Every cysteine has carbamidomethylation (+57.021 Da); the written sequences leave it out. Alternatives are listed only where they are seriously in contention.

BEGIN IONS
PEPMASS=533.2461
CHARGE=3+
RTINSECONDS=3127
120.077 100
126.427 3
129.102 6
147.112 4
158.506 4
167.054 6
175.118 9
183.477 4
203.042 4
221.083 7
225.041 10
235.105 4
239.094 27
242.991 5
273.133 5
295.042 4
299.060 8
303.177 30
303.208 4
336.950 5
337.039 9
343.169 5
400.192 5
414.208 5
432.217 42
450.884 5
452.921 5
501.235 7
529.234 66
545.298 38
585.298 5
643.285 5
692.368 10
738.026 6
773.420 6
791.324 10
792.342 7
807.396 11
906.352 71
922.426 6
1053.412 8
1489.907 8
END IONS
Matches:
* RADGEFDDFLEQR | very strong
PTMs: none; Chemical formula: C68H100N20O25; Monoisotopic mass: 1596.7168 Da; Cleavages seen: 10 of 12; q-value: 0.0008
Matched peaks:
y1	175.12
y2	303.18
b3	343.17
b4	400.19
y3-H2O	414.21
y3	432.22
a5	501.24
b5	529.23
y4	545.30
y5	692.37
b7	791.32
y6	807.40
b8	906.35
y7	922.43
b9	1053.41

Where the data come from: The sample under study is from Paramecium tetraurelia. Proteolysis was carried out with trypsin. The instrument was timsTOF Pro 2.